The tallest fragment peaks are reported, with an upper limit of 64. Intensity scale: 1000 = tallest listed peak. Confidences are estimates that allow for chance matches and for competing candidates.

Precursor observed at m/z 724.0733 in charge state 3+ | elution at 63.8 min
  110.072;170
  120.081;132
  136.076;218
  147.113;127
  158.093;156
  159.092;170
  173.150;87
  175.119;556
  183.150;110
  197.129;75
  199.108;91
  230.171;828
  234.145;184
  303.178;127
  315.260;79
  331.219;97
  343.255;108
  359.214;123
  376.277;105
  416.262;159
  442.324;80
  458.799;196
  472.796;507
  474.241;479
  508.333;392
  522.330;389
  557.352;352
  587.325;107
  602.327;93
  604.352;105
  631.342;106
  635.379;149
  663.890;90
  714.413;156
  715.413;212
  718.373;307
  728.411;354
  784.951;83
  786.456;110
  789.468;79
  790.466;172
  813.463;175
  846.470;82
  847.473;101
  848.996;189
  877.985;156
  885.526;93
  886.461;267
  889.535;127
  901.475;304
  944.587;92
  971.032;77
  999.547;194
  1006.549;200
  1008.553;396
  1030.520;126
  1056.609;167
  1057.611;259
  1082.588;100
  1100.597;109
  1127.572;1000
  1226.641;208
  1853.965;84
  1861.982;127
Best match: [TMT6plex]-EDLK[TMT6plex]VPEGELGEQLR
Match confidence: 98%
Elemental formula: C89[13C]8H162N22[15N]2O31; Calculated mass: 2169.2047 Da; Mass error: -3.0 ppm; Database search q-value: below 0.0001; Protein: Eukaryotic translation initiation factor 5A (eEF5, Q9GU68); Residues: 112-126; Measured neutral mass: 2169.198 Da
Peak assignments: 158.09 is y1-NH3, 175.12 is y1, 197.13 is int(VP), 230.17 is cleaved tag, 331.22 is a1, 359.21 is b1, 416.26 is y3, 472.80 is b4++, 474.24 is b2, 522.33 is b5++, 587.33 is b3, 602.33 is y5, 635.38 is b7++, 663.89 is b8++, 715.41 is y6, 728.41 is b9++, 784.95 is b10++, 813.46 is b11++, 849.00 is y13++, 877.99 is b12++, 901.48 is y8, 944.59 is b4, 1030.52 is y9, 1127.57 is y10, 1226.64 is y11

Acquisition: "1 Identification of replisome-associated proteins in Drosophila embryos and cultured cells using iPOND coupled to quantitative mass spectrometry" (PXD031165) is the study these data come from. Biological source: Drosophila melanogaster. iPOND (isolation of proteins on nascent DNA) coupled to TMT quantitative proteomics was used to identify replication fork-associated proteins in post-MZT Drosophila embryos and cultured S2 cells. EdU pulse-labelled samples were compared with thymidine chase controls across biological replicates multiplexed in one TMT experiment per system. Sample details: extract: iPOND streptavidin pull-down of EdU-labelled nascent chromatin; multiplexed conditions: EdU pulse and thymidine chase replicates. Peptides were generated by digestion with trypsin. Fragmentation used: HCD.